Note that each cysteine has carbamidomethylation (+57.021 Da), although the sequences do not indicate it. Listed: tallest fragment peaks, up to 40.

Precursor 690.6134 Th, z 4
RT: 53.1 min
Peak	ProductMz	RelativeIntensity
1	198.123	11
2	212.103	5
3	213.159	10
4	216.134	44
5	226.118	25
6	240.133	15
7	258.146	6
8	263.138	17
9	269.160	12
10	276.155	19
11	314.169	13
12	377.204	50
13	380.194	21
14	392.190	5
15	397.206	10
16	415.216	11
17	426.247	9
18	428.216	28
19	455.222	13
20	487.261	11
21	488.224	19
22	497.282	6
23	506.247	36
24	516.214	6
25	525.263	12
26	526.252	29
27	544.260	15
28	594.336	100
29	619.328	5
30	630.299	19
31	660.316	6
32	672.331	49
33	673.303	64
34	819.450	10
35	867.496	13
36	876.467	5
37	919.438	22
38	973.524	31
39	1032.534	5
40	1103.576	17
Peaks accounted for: 426.247 (y4); 497.282 (y5); 594.336 (y6); 819.450 (y8); 876.467 (y9); 973.524 (y10); 487.261 (y10++); 212.103 (b3-H2O); 380.194 (b5-H2O); 226.118 (internal PAG); 240.133 (internal APA); 455.222 (internal PAASQ); 525.263 (internal PGPTTA)
ID: GTAPAASQPAGKPQPGPTTAPGPQPAGPPR - 0.60

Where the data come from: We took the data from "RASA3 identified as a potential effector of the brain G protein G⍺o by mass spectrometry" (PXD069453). Species of origin: Mus musculus. Sample conditions: material: whole brain lysate immunoprecipitate; treatment: anti-Gαo IP, GDP; dose: 100 µM nucleotide; extract: gel plug in-gel tryptic digest. The protease used was trypsin. Acquisition instrument: Q Exactive Plus.